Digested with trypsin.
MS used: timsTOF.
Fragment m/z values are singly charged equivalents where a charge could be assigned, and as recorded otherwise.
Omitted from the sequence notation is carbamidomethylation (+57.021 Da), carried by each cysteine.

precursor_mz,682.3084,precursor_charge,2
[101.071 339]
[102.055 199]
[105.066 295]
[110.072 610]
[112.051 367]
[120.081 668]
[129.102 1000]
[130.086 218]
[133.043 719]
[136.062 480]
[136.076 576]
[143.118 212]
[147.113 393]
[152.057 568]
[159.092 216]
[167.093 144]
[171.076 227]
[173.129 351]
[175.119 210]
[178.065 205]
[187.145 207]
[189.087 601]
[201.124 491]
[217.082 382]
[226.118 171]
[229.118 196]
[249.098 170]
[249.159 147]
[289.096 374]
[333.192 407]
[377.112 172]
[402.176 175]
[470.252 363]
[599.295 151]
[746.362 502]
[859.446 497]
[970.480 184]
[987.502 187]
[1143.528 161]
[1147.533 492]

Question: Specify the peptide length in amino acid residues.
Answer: It contains 10 residues.

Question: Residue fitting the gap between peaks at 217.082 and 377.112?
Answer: The gap equals 160.030 and corresponds to cysteine (C) with carbamidomethylation, which has a residue mass of 160.031.

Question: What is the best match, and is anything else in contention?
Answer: {"SECQLFEHWK": 0.99}

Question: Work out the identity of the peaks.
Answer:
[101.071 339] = imm Q
[102.055 199] = imm E
[105.066 295] = none
[110.072 610] = imm H
[112.051 367] = none
[120.081 668] = imm F
[129.102 1000] = y1-H2O
[130.086 218] = y1-NH3
[133.043 719] = imm C(cam)
[136.062 480] = none
[136.076 576] = none
[143.118 212] = none
[147.113 393] = y1
[152.057 568] = none
[159.092 216] = imm W
[167.093 144] = none
[171.076 227] = none
[173.129 351] = none
[175.119 210] = none
[178.065 205] = none
[187.145 207] = none
[189.087 601] = a2
[201.124 491] = none
[217.082 382] = b2
[226.118 171] = none
[229.118 196] = none
[249.098 170] = none
[249.159 147] = none
[289.096 374] = CQ internal
[333.192 407] = y2
[377.112 172] = b3
[402.176 175] = none
[470.252 363] = y3
[599.295 151] = y4
[746.362 502] = y5
[859.446 497] = y6
[970.480 184] = y7-NH3
[987.502 187] = y7
[1143.528 161] = none
[1147.533 492] = y8

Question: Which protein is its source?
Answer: ATP-binding cassette sub-family C member 8 (Abcc8, B2RUS7), residues 926 to 935 (other genes whose proteins hold it: 1).

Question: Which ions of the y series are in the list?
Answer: y1, y2, y3, y4, y5, y6, y7 and y8.

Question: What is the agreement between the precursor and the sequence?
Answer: Error in ppm: -0.3 (calculated m/z 682.3086).